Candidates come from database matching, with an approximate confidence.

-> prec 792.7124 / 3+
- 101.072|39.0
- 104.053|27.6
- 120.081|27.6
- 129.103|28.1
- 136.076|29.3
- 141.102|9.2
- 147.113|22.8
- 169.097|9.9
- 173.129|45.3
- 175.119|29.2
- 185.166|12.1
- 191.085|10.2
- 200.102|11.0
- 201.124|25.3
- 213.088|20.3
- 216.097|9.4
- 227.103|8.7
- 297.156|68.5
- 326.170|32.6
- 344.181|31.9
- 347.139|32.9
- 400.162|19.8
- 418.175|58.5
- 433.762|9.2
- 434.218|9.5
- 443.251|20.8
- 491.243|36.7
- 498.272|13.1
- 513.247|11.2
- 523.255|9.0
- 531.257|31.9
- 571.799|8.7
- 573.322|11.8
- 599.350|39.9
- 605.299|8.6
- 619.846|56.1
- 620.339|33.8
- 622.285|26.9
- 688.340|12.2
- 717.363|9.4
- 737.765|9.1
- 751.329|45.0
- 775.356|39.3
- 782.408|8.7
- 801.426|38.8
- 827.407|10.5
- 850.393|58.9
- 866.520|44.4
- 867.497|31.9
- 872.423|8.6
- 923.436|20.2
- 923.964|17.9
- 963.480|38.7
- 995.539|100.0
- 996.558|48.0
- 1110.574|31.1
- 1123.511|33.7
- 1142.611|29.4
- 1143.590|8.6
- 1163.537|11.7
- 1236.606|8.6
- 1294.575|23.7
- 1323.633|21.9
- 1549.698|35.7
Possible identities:
#1 SMQALPAQPESLC(+57.02)IVEMGGTEK: high, 99%
PTMs: carbamidomethylation on C13
Precursor mass error: -0.7 ppm
Backbone bonds with an ion: 14 of 21
Measured neutral mass: 2375.115 Da
Fragment assignments:
imm(Q)	101.072
imm(M)	104.053
y1-H2O	129.103
y1	147.113
a2	191.085
int(GGT)	216.097
int(PAQ)	297.156
b3	347.139
b4-H2O	400.162
b4	418.175
y4	434.218
y5	491.243
b5-H2O	513.247
b5	531.257
y6	622.285
y7	751.329
y14++	775.356
b8	827.407
y8	850.393
y17++	923.436
y9	963.480
y10	1123.511
y11	1236.606
y12	1323.633
y14	1549.698

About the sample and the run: Sample origin: Homo sapiens. The sample: material: colorectal tissue, microdissected cells (FFPE); clinical group: cancer. The fragments were produced by HCD.